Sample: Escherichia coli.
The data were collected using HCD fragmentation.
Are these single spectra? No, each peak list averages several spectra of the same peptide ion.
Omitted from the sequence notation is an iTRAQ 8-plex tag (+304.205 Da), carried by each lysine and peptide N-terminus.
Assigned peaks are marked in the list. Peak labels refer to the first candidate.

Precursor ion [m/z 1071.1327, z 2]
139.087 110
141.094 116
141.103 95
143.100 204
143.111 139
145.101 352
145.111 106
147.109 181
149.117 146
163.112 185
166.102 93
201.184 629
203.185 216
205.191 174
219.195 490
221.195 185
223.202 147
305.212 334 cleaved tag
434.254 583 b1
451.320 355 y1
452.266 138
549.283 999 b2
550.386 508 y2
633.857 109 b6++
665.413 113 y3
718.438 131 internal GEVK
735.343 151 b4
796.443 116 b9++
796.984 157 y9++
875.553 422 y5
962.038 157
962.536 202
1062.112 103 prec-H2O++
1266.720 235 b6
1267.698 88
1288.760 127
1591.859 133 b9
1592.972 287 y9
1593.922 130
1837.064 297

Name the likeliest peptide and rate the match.
EN[Deamidated]GEVKPLDVK (99%)

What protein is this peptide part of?
Co-chaperonin GroES (groES, P0A6F9), residues 50 to 60.